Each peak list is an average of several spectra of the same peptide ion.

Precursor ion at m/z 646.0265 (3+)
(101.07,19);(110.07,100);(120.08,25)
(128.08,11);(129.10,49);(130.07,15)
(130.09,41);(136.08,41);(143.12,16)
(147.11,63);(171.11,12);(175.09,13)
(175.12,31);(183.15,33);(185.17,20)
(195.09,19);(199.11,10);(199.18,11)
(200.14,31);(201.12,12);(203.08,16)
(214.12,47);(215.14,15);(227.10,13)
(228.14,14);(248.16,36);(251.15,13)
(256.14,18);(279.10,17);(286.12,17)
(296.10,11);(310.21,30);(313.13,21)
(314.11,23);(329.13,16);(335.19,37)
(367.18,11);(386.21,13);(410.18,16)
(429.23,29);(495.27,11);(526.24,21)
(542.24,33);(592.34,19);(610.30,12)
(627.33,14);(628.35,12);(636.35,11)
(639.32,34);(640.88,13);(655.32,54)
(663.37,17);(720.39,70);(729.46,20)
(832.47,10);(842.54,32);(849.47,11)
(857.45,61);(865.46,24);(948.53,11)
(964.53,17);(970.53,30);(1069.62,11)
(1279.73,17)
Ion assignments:
147.11,y1 +K
248.16,y2 +T
335.19,y3 +S
663.37,y7
720.39,y8 +G
857.45,y9 +H
429.23,y9++
970.53,y10 +L
1279.73,y13 +PLV
129.10,y1-H2O
130.09,y1-NH3
526.24,b4-H2O
639.32,b5-H2O
849.47,b7-H2O
948.53,b8-H2O
628.35,b11-H2O++
101.07,a1
143.12,internal GL-CO
171.11,internal GL
195.09,internal HG
201.12,internal LS
251.15,internal LH
310.21,internal PLV
110.07,immonium H
Candidate: QWVN(ox)LPLVLHGASGLSTK (prob. 0.99)
Theoretical neutral mass: 1935.0578 Da | Intensity explained: 49% | Order not shown by the fragments: Q1-L5, P6-V8, A12-L15

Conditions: The sample was taken from Escherichia coli. Spectra were acquired by HCD fragmentation.